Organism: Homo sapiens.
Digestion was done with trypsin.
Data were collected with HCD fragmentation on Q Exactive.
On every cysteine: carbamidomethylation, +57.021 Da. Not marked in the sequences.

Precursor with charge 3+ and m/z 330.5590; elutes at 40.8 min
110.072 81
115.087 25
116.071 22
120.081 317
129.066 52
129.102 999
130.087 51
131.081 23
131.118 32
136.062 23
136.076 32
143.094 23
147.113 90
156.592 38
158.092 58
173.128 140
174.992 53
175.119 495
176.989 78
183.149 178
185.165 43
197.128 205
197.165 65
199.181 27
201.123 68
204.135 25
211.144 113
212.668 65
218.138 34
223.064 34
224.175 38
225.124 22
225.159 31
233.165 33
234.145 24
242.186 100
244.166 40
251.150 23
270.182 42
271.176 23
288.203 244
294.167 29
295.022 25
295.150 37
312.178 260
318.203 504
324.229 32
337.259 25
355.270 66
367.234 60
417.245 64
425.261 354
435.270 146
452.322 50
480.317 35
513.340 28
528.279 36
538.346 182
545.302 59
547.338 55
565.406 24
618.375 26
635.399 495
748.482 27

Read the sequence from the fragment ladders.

Taking the precursor at m/z 330.5590 with its charge of 3+, we get a neutral mass of 988.655 Da.

y series from the C-terminal end, starting value H2O + H+ (19.018):
y1 175.119: +156.101 = R
y2 312.178: +137.059 = H
y3 425.261: +113.083 = L/I
y4 538.346: +113.085 = L/I
y5 635.399: +97.053 = P
y6 748.482: +113.083 = L/I
From: last y ion; to: whole peptide (MH+); difference: 241.18 = a gap that could be K + L/I

b series, N-terminal residue first, counted from a proton (1.007):
b2 242.186: +241.179 = a gap that could be K + L/I
b3 355.270: +113.084 = L/I
b4 452.322: +97.052 = P
b5 565.406: +113.084 = L/I
Going from the last b ion to the whole peptide (MH+ minus water): 406.25 = unidentified residues

These singly charged ions give only part of the sequence: <241.179>LPLLHR. L stands for leucine or isoleucine, which have the same mass.

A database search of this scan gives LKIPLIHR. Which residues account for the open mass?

LK accounts for the 241.179 gap (calc. 241.179).
Its calculated mass is 988.655 Da, and the precursor gives 988.655.

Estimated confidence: confident
What each peak is: 110.072 = Imm-H, 156.592 = y2++, 158.092 = y1-NH3, 175.119 = y1, 183.149 = int IP-CO, 211.144 = int IP, 224.175 = b2-H2O, 225.159 = b2-NH3, 242.186 = b2, 251.150 = int IH, 294.167 = y2-H2O, 295.150 = y2-NH3, 312.178 = y2, 318.203 = y5++, 324.229 = int IPL, 337.259 = b3-H2O, 355.270 = b3, 425.261 = y3, 452.322 = b4, 538.346 = y4, 565.406 = b5, 618.375 = y5-NH3, 635.399 = y5, 748.482 = y6